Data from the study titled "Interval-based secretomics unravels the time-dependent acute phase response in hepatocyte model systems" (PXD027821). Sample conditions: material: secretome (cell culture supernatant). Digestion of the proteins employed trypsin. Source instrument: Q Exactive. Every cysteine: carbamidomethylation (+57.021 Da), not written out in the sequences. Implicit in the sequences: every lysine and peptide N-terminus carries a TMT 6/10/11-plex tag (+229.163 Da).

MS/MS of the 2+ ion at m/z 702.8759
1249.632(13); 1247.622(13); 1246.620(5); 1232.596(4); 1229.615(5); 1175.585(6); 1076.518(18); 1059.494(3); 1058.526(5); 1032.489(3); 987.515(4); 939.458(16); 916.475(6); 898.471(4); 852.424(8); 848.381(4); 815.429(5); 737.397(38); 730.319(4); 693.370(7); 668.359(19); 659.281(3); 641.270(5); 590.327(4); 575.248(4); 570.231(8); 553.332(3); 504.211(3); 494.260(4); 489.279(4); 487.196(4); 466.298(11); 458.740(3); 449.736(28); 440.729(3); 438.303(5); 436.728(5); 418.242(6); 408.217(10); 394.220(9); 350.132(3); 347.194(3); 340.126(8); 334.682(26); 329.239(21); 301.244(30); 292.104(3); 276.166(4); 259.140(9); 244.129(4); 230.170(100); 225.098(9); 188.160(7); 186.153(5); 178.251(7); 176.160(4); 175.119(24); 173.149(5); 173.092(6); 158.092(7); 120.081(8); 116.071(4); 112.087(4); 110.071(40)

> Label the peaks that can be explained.
175.119: y1 +R, 276.166: y2 +T, 418.242: y4 +AA, 489.279: y5 +A, 590.327: y6 +T, 737.397: y7 +F, 852.424: y8 +D, 939.458: y9 +S, 1076.518: y10 +H, 329.239: b1 +V, 466.298: b2 +H, 553.332: b3 +S, 668.359: b4 +D, 815.429: b5 +F, 408.217: b5^2, 916.475: b6 +T, 458.740: b6^2, 987.515: b7 +A, 494.260: b7^2, 158.092: y1-NH3, 259.140: y2-NH3, 1059.494: y10-NH3, 898.471: b6-H2O, 449.736: b6-H2O^2, 301.244: a1, 438.303: a2, 173.092: internal TA, 225.098: internal HS, 244.129: internal TAA, 340.126: internal HSD, 487.196: internal HSDF, 110.071: immonium H, 112.087: immonium R-NH3, 120.081: immonium F, 230.170: whole tag

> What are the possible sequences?
VHSDFTAAATR, probability 99%

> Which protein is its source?
Clustered mitochondria protein homolog (CLUH, O75153), residues 385 to 395.

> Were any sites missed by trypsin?
None were missed.

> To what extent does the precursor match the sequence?
m/z (calc) = 702.8753; error = +0.9 ppm.

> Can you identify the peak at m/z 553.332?
It is b3 at m/z 553.332: the first 3 residues (VHS), charge 1+.